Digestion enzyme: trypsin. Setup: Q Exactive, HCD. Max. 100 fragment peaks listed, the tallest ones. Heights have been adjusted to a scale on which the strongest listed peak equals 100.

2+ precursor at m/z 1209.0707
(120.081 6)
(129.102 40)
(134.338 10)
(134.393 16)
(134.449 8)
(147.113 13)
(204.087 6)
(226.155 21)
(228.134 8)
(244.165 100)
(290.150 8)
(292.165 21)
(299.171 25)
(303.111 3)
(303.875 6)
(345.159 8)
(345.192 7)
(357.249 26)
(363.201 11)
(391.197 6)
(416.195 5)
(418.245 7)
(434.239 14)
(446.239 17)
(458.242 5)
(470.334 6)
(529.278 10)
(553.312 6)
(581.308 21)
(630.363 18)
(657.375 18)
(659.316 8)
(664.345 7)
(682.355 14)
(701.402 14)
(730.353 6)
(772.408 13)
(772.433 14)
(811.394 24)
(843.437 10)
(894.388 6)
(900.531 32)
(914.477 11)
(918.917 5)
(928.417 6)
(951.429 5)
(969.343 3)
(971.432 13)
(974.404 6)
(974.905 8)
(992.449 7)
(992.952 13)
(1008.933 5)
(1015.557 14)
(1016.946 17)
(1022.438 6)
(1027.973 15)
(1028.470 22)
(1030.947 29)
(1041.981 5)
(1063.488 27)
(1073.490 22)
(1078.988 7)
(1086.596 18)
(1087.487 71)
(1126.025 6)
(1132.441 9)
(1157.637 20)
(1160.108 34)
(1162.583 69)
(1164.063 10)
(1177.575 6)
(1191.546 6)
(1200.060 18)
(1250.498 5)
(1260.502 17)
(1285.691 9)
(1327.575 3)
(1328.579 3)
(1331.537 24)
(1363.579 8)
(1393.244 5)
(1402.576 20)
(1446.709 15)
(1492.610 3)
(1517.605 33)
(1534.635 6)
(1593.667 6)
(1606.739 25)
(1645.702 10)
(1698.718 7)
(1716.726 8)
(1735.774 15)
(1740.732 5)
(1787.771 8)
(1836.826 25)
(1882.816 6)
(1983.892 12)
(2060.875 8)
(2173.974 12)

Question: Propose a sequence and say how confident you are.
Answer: YKAAFTEC(cam)C(cam)Q(deam)AADKAAC(cam)LLPK
Assignment confidence: 99%

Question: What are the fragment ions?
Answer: 244.17 y2, 1087.49 b19++, 129.10 y1-H2O, 1517.61 b13, 900.53 y8, 1030.95 b18++, 1063.49 y19++, 357.25 y3, 1606.74 y14, 1836.83 y16, 1331.54 b11, 811.39 b7, 1028.47 y18++ isotope, 226.16 y2-H2O, 292.17 b2, 581.31 b5, 1402.58 b12, 1157.64 y11, 630.36 y5, 1086.60 y10, 1200.06 precursor-H2O++, 1260.50 b10, 1027.97 y18++, 1735.77 y15, 1446.71 y13, 701.40 y6, 1015.56 y9, 682.36 b6, 772.43 y7, 434.24 b4, 971.43 b8, 992.95 y17++ isotope, 147.11 y1, 1983.89 y17, 2173.97 b19, 363.20 b3, 1645.70 b14, 345.16 internal-AC(cam)L, 974.91 b17++ isotope, 1787.77 b16, 2060.88 b18, 1716.73 b15, 290.15 internal-AAF, 664.35 b6-H2O, 992.45 y17++, 418.25 internal-KAAF, 1698.72 b15-H2O, 345.19 b3-H2O, 391.20 internal-AAFT, 894.39 b16++, 553.31 a5, 974.40 b17++, 1022.44 b18-NH3++, 120.08 immonium F, 470.33 y4, 918.92 y16++, 416.20 internal-AAC(cam)L, 458.24 internal-AC(cam)LL, 303.11 internal-AAC(cam)

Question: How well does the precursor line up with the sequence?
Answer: The deviation from the calculated m/z of 1209.0685 is +1.8 ppm.

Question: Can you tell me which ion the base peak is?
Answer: Peak at m/z 244.165, assigned y2: the last 2 residues (PK), charge 1+.